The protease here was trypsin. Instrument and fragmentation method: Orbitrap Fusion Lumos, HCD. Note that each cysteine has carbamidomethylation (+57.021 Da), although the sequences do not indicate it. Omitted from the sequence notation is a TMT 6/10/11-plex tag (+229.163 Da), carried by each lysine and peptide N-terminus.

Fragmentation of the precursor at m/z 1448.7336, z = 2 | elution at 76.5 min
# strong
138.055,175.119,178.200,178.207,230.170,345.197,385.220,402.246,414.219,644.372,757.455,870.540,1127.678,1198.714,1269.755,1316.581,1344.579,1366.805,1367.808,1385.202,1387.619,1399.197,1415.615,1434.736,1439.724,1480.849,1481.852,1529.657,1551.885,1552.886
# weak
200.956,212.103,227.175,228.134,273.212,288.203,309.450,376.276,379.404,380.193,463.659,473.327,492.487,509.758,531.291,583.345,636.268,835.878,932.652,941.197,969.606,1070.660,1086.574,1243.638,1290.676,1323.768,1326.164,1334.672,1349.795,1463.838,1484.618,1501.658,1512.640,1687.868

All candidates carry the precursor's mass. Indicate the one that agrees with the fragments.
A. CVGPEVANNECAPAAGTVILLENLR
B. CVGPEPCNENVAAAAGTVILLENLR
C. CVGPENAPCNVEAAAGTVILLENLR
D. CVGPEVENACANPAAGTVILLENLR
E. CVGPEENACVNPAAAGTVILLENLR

CVGPEVENACANPAAGTVILLENLR, listed as D. Matched b and y ions: 13 for A, 12 for B, 12 for C, 15 for D and 13 for E.

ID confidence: strong
Fragment matches: 175.119 y1; 230.170 intact tag; 288.203 y2; 385.220 y3-17; 402.246 y3; 531.291 y4; 644.372 y5; 757.455 y6; 870.540 y7; 969.606 y8; 1070.660 y9; 1127.678 y10; 1198.714 y11; 1269.755 y12; 1366.805 y13; 1367.808 y13+i; 1480.849 y14; 1481.852 y14+i; 1551.885 y15